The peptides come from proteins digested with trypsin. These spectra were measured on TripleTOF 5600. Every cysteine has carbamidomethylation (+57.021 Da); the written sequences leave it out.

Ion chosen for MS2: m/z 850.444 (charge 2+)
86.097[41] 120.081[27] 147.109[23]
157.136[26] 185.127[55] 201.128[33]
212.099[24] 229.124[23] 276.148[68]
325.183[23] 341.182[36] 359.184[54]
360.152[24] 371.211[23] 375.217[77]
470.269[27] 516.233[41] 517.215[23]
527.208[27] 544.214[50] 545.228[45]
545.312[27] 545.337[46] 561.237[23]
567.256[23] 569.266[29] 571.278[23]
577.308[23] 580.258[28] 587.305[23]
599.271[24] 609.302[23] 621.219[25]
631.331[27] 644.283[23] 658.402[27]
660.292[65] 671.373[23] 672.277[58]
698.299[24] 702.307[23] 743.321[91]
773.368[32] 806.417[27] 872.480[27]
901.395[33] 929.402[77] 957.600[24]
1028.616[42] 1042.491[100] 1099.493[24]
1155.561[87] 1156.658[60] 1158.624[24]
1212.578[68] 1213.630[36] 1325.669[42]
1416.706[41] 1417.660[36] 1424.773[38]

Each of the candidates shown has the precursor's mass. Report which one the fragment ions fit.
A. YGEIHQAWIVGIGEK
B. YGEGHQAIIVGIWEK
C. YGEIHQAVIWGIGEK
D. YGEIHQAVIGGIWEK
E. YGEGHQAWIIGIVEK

Best fit: E

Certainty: very high
Fragment ions: immonium L/I (86.097) | internal AWI (371.211) | y3 (375.217) | b5 (544.214) | y5 (545.337) | b10-H2O^2+ (569.266) | a6 (644.283) | y6 (658.402) | b6 (672.277) | b7 (743.321) | a8 (901.395) | b8 (929.402) | y9 (1028.616) | b9 (1042.491) | b10 (1155.561) | y10 (1156.658) | b11 (1212.578) | b12 (1325.669)